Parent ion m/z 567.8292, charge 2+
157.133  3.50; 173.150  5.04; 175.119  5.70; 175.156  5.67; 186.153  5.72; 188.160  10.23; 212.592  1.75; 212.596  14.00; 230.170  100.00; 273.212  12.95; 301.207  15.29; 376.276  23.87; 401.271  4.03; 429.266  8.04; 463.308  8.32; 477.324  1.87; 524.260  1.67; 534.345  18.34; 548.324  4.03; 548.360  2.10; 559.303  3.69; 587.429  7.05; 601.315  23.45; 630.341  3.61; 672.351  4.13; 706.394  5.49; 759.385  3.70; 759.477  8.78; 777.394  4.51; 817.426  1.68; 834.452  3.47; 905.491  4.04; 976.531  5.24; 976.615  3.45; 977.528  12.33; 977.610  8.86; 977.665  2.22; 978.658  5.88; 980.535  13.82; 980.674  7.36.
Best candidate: [TMT6plex]-AQGDASK[TMT6plex]
Conf.: confident
Elemental formula: C42[13C]8H85N11[15N]2O16
Explained intensity: 60%
Backbone bonds with an ion: 5 of 6
Protein: Filamin-B (Flnb, Q80X90)
Protein positions: 350-356
Organism: Mus musculus
Explained peaks: {"230.17": "intact tag", "273.21": "a1", "301.21": "b1", "376.28": "y1", "401.27": "a2", "429.27": "b2", "463.31": "y2", "534.35": "y3", "601.32": "b4", "672.35": "b5", "706.39": "y5", "759.39": "b6", "817.43": "y6-NH3", "834.45": "y6"}

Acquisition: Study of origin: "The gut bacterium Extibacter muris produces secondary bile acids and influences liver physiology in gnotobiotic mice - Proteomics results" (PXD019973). Material from Mus musculus was analysed. Recorded for this sample: material: liver. Proteolysis: trypsin. Spectrometer: Q Exactive HF.